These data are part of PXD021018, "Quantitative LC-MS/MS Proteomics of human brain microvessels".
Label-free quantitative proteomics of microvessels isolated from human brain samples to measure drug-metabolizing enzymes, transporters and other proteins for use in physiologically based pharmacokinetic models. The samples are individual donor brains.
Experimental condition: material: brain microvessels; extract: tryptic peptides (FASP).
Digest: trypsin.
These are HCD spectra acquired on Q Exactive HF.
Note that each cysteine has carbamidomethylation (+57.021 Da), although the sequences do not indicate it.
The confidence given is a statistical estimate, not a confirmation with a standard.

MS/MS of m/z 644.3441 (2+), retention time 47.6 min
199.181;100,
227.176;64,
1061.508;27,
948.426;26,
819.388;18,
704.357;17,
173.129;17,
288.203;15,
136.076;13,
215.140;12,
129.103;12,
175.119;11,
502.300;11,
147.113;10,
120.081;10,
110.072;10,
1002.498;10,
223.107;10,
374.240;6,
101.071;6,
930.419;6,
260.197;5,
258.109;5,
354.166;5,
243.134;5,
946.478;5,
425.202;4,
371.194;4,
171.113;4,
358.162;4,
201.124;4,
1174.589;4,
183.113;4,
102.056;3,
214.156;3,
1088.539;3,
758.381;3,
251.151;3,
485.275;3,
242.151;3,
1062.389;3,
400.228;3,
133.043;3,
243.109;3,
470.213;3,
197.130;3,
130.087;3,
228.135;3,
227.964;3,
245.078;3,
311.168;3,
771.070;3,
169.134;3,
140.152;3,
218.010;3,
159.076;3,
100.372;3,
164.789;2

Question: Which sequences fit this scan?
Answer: {"ILIEDSDQNLK": "almost certain, 99%"}

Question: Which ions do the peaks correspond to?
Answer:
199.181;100 a2,
227.176;64 b2,
1061.508;27 y9,
948.426;26 y8,
819.388;18 y7,
704.357;17 y6,
173.129;17 ?,
288.203;15 ?,
136.076;13 ?,
215.140;12 int(IE-CO),
129.103;12 y1-H2O,
175.119;11 ?,
502.300;11 y4,
147.113;10 y1,
120.081;10 ?,
110.072;10 ?,
1002.498;10 ?,
223.107;10 ?,
374.240;6 y3,
101.071;6 imm Q,
930.419;6 y8-H2O,
260.197;5 y2,
258.109;5 ?,
354.166;5 ?,
243.134;5 int(IE),
946.478;5 ?,
425.202;4 ?,
371.194;4 ?,
171.113;4 ?,
358.162;4 int(IED),
201.124;4 ?,
1174.589;4 y10,
183.113;4 ?,
102.056;3 imm E,
214.156;3 ?,
1088.539;3 ?,
758.381;3 ?,
251.151;3 ?,
485.275;3 y4-NH3,
242.151;3 ?,
1062.389;3 ?,
400.228;3 ?,
133.043;3 ?,
243.109;3 int(QN),
470.213;3 ?,
197.130;3 ?,
130.087;3 y1-NH3,
228.135;3 int(NL),
227.964;3 ?,
245.078;3 int(ED),
311.168;3 ?,
771.070;3 ?,
169.134;3 ?,
140.152;3 ?,
218.010;3 ?,
159.076;3 ?,
100.372;3 ?,
164.789;2 ?

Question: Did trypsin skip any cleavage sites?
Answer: None.

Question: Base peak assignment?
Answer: Peak m/z 199.181 -> a2: the first 2 residues (IL), charge 1+, minus CO.

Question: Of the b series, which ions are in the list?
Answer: b2.